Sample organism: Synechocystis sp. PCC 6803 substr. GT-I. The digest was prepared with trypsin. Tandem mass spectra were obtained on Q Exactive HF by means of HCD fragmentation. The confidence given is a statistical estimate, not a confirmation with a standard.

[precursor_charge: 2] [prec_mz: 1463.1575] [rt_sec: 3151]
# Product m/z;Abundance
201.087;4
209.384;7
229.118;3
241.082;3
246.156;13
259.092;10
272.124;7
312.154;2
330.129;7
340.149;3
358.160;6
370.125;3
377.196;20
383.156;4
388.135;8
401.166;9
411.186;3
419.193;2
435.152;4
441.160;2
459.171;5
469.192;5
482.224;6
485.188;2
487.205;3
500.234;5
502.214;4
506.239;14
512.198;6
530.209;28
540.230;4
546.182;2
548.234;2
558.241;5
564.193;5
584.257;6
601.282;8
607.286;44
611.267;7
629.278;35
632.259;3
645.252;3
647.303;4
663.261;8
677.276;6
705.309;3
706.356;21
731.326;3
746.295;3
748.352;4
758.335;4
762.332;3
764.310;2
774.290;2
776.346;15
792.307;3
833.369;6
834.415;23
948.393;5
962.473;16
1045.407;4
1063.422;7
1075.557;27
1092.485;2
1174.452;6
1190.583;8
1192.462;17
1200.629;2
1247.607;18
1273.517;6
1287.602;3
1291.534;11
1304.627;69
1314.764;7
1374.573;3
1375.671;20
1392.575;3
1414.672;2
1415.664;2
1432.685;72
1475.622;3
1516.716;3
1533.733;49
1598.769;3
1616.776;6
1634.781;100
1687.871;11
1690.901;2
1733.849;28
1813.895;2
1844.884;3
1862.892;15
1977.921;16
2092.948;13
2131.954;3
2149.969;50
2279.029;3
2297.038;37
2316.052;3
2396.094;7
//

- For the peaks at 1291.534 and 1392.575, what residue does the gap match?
  The match is threonine (T): gap 101.041, residue mass 101.048.

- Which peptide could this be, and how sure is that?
  AAEEEVFGDDEVTTGAGGDLQQVTEMAR
Conf.: 99%

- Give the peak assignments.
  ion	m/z
internal AE	201.087
internal EV	229.118
internal EE-H2O	241.082
y_2	246.156
internal EE	259.092
b_3	272.124
internal AEE	330.129
internal EEV-H2O	340.149
internal EEV	358.160
internal EEE-H2O	370.125
y_3	377.196
b_4-H2O	383.156
internal EEE	388.135
b_4	401.166
internal VFGD	419.193
internal FGDD	435.152
internal AEEE	459.171
internal EEEV	487.205
a_5	502.214
y_4	506.239
b_5-H2O	512.198
b_5	530.209
a_6	601.282
y_5	607.286
b_6-H2O	611.267
b_6	629.278
y_6	706.356
a_7	748.352
b_7-H2O	758.335
b_7	776.346
b_8	833.369
y_7	834.415
b_9	948.393
y_8	962.473
b_10-H2O	1045.407
b_10	1063.422
y_9	1075.557
b_11-H2O	1174.452
y_10	1190.583
b_11	1192.462
y_11	1247.607
b_12-H2O	1273.517
y_12-NH3	1287.602
b_12	1291.534
y_12	1304.627
b_13-H2O	1374.573
y_13	1375.671
b_13	1392.575
y_14-H2O	1414.672
y_14-NH3	1415.664
y_14	1432.685
b_14-H2O	1475.622
y_15-NH3	1516.716
y_15	1533.733
y_16-H2O	1616.776
y_16	1634.781
y_17	1733.849
y_18-H2O	1844.884
y_18	1862.892
y_19	1977.921
y_20	2092.948
y_21-H2O	2131.954
y_21	2149.969
y_22-H2O	2279.029
y_22	2297.038
y_23	2396.094

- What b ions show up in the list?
  b3, b4, b5, b6, b7, b8, b9, b10, b11, b12 and b13.

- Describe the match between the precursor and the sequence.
  Theory gives m/z 1463.1564; the error is then +0.8 ppm.

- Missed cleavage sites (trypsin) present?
  None.